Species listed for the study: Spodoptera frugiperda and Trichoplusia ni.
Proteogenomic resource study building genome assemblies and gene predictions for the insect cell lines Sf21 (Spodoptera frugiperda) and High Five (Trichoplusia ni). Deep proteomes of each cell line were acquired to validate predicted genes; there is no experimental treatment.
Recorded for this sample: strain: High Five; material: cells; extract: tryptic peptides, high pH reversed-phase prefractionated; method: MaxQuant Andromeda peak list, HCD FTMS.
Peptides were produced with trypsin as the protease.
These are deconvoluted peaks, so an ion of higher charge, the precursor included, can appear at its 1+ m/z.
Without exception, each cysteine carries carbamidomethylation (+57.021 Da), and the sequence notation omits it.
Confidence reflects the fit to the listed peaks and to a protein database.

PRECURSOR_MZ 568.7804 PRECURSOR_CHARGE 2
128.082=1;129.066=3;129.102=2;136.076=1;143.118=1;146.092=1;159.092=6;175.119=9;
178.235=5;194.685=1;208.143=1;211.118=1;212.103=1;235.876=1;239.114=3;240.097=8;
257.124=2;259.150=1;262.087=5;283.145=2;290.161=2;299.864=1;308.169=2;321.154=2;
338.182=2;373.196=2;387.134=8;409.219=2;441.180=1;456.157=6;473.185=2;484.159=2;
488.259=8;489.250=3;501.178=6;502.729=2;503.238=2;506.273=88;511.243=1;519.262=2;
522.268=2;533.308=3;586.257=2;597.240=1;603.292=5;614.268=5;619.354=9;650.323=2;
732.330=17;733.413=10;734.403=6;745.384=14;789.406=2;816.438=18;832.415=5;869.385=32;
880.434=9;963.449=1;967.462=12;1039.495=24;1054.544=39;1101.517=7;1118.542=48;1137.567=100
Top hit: QQM[Oxidation]NIPAYR [99%]
Elemental formula: C48H77N15O15S
Calculated monoisotopic mass: 1135.5444 Da
Error: +1.6 ppm
Intensity explained: 32%
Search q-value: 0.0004
Source protein: Protein misato (LOC113502532, A0A7E5WIH3)
Precursor neutral mass: 1135.546 Da
Interpreted peaks: Y immonium = 136.076, y1 = 175.119, b2-H2O = 239.114, b2-NH3 = 240.097, b2 = 257.124, y2-NH3 = 321.154, y2 = 338.182, b3-NH3 = 387.134, y3 = 409.219, y4-H2O = 488.259, y4-NH3 = 489.250, b4-NH3 = 501.178, y4 = 506.273, b5-NH3 = 614.268, y5 = 619.354, y7-CH4SO = 816.438, y7 = 880.434